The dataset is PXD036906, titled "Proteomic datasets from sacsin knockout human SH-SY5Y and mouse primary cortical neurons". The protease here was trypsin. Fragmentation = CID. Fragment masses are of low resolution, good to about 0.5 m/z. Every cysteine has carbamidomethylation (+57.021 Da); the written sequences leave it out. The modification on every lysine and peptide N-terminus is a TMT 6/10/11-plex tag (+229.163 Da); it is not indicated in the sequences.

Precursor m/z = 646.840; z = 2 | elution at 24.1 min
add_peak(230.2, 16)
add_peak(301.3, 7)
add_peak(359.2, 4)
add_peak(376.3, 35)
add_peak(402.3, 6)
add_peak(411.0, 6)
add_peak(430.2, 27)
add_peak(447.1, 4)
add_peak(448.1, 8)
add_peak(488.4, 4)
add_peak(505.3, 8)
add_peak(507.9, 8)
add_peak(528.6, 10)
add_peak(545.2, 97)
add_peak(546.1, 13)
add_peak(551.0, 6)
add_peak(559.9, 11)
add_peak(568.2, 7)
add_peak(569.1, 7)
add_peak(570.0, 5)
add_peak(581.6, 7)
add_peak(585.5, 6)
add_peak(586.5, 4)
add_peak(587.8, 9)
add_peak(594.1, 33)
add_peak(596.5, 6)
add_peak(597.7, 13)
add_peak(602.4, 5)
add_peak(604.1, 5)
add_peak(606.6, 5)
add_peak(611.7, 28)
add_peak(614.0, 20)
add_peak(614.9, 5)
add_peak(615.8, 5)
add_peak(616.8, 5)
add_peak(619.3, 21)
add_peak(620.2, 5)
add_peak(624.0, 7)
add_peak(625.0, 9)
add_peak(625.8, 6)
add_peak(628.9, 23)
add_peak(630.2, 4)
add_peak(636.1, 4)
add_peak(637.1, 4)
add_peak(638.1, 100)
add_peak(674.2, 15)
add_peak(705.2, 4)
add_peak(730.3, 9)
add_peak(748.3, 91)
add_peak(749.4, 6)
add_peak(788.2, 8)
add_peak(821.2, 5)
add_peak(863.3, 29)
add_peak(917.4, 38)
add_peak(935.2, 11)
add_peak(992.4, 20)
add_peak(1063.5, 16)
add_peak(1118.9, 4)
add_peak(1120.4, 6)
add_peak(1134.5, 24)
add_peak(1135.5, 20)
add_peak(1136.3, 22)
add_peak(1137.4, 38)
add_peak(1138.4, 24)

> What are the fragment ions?
301.3 = b1, 359.2 = y1-NH3, 376.3 = y1, 402.3 = a2, 430.2 = b2, 505.3 = y2, 545.2 = b3, 546.1 = b3 isotope, 619.3 = y3, 620.2 = y3 isotope, 638.1 = prec-H2O²⁺, 674.2 = b4, 730.3 = y4-H2O, 748.3 = y4, 749.4 = y4 isotope, 788.2 = b5, 863.3 = y5, 917.4 = b6, 992.4 = y6

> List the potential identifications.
{"AEDENEK": "confident, 99%"}

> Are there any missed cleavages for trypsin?
None were missed.